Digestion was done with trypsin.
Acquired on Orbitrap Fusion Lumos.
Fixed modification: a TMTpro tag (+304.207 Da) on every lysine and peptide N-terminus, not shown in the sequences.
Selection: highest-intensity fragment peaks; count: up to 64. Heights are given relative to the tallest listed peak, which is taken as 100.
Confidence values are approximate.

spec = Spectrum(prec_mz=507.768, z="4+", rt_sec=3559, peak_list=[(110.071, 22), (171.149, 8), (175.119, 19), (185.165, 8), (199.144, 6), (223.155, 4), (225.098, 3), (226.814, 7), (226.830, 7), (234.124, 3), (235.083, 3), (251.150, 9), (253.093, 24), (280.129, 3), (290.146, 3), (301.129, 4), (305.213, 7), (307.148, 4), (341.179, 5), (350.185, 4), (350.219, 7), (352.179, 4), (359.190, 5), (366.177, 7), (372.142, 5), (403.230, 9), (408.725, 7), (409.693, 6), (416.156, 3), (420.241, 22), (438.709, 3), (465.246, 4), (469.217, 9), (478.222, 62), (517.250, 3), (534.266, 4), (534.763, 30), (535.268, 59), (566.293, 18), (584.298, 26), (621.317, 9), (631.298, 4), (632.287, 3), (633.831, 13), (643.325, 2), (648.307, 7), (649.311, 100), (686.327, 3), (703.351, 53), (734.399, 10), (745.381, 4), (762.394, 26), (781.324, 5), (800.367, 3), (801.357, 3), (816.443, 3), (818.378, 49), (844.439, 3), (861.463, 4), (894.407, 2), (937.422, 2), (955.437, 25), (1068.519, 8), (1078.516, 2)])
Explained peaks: y1 at 175.119, y2 at 290.146, y3 at 403.230, y4 at 566.293, y5 at 703.351, y5²⁺ at 352.179, y6 at 818.378, y6²⁺ at 409.693, y7 at 955.437, y7²⁺ at 478.222, y8 at 1068.519, y8²⁺ at 534.763, y9²⁺ at 584.298, y10²⁺ at 633.831, b1 at 420.241, b2 at 535.268, b3 at 649.311, b4 at 762.394, b5 at 861.463, y5-NH3 at 686.327, y6-H2O at 800.367, y6-NH3 at 801.357, y7-H2O at 937.422, y7-H2O²⁺ at 469.217, b3-H2O at 631.298, b3-NH3 at 632.287, b5-NH3 at 844.439, a3 at 621.317, a4 at 734.399, internal VV-CO at 171.149, internal VV at 199.144, internal LH-CO at 223.155, internal HD-CO at 225.098, internal LH at 251.150, internal HD at 253.093, internal HY at 301.129, internal VLH at 350.219, internal LHD at 366.177, internal DHY at 416.156, internal VLHD at 465.246, imm(H) at 110.071, whole tag at 305.213
Peptide: DDNLVVLHDHYLDR (99%)
Modifications: only the fixed ones; Theoretical neutral mass: 2027.0397 Da; Intensity explained: 88%; Bonds covered: 13 of 13; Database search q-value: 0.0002; Neutral mass: 2027.043 Da; Stretches of unproven order: none